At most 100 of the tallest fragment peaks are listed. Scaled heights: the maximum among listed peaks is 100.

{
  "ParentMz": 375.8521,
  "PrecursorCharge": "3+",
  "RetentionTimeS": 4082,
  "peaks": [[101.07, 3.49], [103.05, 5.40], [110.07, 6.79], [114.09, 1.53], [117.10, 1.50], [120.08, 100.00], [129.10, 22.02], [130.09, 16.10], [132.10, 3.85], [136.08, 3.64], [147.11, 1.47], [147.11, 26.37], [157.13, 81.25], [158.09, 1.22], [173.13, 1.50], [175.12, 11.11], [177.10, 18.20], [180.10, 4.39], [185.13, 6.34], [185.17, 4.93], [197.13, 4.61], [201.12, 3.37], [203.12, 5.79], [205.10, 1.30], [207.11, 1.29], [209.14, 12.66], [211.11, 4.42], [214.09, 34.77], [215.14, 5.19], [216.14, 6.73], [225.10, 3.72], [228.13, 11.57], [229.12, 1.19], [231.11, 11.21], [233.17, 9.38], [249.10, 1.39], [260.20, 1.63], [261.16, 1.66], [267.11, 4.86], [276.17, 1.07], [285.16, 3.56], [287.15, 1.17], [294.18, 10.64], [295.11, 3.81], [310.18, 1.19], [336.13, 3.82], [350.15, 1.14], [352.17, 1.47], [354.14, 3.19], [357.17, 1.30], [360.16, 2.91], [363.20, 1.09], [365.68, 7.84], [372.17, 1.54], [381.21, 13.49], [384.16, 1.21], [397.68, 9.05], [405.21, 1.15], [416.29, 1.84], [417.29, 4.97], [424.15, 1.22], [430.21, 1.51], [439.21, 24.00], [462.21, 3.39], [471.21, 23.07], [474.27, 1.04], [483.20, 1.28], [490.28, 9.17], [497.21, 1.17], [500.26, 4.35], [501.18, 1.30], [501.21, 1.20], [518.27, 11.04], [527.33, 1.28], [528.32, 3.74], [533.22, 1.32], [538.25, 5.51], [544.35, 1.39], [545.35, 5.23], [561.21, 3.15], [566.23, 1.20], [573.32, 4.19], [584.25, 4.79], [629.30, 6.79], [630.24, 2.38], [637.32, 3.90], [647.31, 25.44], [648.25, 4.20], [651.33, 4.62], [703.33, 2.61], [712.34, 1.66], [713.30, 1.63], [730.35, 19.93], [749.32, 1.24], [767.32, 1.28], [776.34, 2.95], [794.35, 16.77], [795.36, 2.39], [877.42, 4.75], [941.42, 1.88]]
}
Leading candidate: AIFM(ox)EHSFK
Probability correct: 99%
Modifications: oxidation on M4
Monoisotopic mass: 1124.5325 Da
Mass error: +1.8 ppm
From protein: Guanylate-binding protein 6 (GBP6, Q6ZN66)
Location: 365-373
Species: Homo sapiens
Peak assignments:
m/z 147.11: y1
m/z 294.18: y2
m/z 381.21: y3
m/z 518.27: y4
m/z 647.31: y5
m/z 794.35: y6
m/z 397.68: y6^2
m/z 941.42: y7
m/z 471.21: y7^2
m/z 185.13: b2
m/z 129.10: y1-18
m/z 130.09: y1-17
m/z 276.17: y2-18
m/z 363.20: y3-18
m/z 500.26: y4-18
m/z 629.30: y5-18
m/z 730.35: y6-64
m/z 776.34: y6-18
m/z 365.68: y6-64^2
m/z 877.42: y7-64
m/z 439.21: y7-64^2
m/z 462.21: y7-18^2
m/z 157.13: a2
m/z 225.10: internal HS
m/z 233.17: internal IF-28
m/z 249.10: internal EH-18
m/z 261.16: internal IF
m/z 267.11: internal EH
m/z 295.11: internal FM(ox)
m/z 336.13: internal EHS-18
m/z 354.14: internal EHS
m/z 372.17: internal HSF
m/z 424.15: internal FM(ox)E
m/z 501.18: internal M(ox)EHS
m/z 501.21: internal EHSF
m/z 561.21: internal FM(ox)EH
m/z 110.07: Imm-H
m/z 120.08: Imm-F

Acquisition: Organism(s): Homo sapiens. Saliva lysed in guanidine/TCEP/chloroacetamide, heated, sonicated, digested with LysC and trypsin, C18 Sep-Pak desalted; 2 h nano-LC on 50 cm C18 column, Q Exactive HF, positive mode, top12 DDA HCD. How were the ions fragmented? By HCD.